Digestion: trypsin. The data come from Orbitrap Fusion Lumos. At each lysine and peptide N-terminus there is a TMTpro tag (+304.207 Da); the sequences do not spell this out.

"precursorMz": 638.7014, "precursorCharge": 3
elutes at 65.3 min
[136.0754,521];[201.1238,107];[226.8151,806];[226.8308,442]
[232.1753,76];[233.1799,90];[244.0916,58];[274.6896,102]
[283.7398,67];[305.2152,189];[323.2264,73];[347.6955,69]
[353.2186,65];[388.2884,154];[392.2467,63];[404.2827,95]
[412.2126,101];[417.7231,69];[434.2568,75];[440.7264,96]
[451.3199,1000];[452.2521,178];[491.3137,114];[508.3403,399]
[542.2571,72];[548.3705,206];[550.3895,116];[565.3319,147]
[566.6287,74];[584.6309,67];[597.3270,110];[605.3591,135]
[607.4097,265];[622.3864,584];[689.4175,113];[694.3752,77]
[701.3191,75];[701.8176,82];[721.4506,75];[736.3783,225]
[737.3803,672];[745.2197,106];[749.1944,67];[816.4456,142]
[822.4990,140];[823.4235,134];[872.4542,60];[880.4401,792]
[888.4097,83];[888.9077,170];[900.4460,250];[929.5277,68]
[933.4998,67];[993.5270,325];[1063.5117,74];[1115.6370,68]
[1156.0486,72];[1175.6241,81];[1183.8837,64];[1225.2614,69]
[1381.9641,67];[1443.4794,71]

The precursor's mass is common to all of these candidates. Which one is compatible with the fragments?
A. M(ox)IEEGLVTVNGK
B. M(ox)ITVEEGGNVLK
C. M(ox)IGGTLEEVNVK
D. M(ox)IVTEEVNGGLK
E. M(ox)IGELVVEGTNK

A, which is M(ox)IEEGLVTVNGK. Match counts for b and y ions: 11 for A, 3 for B, 4 for C, 3 for D and 3 for E.

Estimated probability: 99%
Assigned peaks: 451.3199 y1 | 508.3403 y2 | 622.3864 y3 | 721.4506 y4 | 822.4990 y5 | 452.2521 b1 | 565.3319 b2 | 694.3752 b3 | 823.4235 b4 | 880.4401 b5 | 993.5270 b6 | 491.3137 y2-NH3 | 605.3591 y3-NH3 | 816.4456 b5-CH4SO | 929.5277 b6-CH4SO | 1175.6241 b8-H2O | 305.2152 intact tag